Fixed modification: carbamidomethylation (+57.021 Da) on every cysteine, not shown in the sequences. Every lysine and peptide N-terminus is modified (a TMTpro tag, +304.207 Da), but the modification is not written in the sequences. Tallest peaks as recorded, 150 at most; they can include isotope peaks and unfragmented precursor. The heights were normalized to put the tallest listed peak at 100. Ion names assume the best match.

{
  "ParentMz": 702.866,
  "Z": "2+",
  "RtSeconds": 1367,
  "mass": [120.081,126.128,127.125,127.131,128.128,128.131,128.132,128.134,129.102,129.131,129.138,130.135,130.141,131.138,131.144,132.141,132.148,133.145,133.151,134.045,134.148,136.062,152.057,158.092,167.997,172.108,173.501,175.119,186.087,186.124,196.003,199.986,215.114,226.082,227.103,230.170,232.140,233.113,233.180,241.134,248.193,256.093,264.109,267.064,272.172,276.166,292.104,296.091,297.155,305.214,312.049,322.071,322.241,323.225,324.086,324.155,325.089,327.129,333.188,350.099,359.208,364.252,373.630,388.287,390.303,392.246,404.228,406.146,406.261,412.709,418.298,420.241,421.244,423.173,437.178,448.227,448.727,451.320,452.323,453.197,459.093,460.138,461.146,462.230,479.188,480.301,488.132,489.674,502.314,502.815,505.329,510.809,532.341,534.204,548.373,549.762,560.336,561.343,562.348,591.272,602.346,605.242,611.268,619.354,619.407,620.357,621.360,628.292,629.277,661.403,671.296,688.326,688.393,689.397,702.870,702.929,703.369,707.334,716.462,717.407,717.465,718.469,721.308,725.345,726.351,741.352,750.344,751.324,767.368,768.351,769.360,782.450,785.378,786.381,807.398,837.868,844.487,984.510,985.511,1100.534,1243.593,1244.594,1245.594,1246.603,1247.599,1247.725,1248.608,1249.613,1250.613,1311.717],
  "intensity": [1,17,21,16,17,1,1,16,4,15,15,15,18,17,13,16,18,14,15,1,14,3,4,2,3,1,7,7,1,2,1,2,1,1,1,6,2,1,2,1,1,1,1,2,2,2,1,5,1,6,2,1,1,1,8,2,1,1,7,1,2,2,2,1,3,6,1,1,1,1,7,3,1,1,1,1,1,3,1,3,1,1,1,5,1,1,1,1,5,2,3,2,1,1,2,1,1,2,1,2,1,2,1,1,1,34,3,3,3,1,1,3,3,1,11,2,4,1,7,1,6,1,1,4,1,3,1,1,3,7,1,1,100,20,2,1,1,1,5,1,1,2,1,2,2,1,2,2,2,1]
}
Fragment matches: y1 +R at 175.119; y2 +G at 232.140; y3 +T at 333.188; y4 +E at 462.230; y5 +E at 591.272; y6 +P at 688.326; y7 +P at 785.378; b1 +L at 418.298; b2 +S at 505.329; b3 +D at 620.357; b4 +P at 717.407; y1-NH3 at 158.092; y2-NH3 at 215.114; y6-NH3 at 671.296; y7-H2O at 767.368; y7-NH3 at 768.351; b3-H2O at 602.346; a1 at 390.303; parent 2+ at 702.870; internal PE at 227.103; internal PPE at 324.155; internal PPEE at 453.197; internal PPEETG at 611.268; whole tag at 305.214; reporter at 126.128; reporter at 127.125; reporter at 127.131; reporter at 128.128; reporter at 128.131; reporter at 128.132; reporter at 128.134; reporter at 129.131; reporter at 129.138; reporter at 130.135; reporter at 130.141; reporter at 131.138; reporter at 131.144; reporter at 132.141; reporter at 132.148; reporter at 133.145; reporter at 133.151; reporter at 134.148; b3 isotope at 621.360; parent 2+ isotope at 703.369; y7-NH3 isotope at 769.360; y7 isotope at 786.381
Proposed sequence: LSDPPEETGR
Confidence in the match: very strong, 99%
Modified residues: only the fixed ones | Monoisotopic mass: 1403.7217 Da | Bonds covered: 9 of 9 | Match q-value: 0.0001 | Source protein: COX assembly mitochondrial protein (Cmc2, A0A8I6A307) | Residues: 178-187 | Species: Rattus norvegicus | Measured neutral mass: 1403.717 Da | Order not fixed by the main ion series: none

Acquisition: In terms of species, the sample is from Rattus norvegicus. The sample: material: whole brain. Digestion enzyme: trypsin. Tandem mass spectra were obtained on Orbitrap Fusion by means of HCD fragmentation.